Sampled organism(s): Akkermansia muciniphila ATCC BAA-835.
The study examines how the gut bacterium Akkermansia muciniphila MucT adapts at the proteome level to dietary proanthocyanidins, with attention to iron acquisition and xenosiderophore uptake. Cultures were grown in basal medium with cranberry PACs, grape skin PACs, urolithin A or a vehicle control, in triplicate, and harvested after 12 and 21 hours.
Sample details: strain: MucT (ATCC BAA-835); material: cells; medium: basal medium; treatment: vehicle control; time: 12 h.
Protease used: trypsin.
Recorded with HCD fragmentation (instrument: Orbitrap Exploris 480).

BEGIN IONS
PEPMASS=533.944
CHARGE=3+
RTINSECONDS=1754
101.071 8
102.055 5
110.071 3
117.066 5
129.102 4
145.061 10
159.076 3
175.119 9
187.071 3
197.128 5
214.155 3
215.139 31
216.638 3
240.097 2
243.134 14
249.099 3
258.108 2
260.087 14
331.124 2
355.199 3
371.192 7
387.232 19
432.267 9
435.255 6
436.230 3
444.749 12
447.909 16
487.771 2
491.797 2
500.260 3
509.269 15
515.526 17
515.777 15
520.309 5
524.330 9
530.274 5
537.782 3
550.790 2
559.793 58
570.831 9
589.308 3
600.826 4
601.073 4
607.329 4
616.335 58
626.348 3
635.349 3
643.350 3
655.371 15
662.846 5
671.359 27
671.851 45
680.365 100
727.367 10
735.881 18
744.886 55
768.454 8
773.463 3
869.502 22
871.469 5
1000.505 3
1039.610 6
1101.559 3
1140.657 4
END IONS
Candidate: SGDAETGITIMHIVR [99%]
PTMs: none
Molecular formula: C67H114N20O23S
Matched intensity: 18%
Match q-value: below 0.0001
Protein: Methionyl-tRNA formyltransferase (fmt, B2UQR9)
Location: 125-139
Species: Akkermansia muciniphila
Residues whose order the peaks leave open: S1-G2, H12-V14
Annotation:
175.119  y1
524.330  y4
655.371  y5
768.454  y6
869.502  y7
435.255  y7++
491.797  y8++
1039.610  y9
520.309  y9++
1140.657  y10
570.831  y10++
635.349  y11++
145.061  b2
260.087  b3
331.124  b4
626.348  y11-H2O++
117.066  a2
102.055  immonium E
110.071  immonium H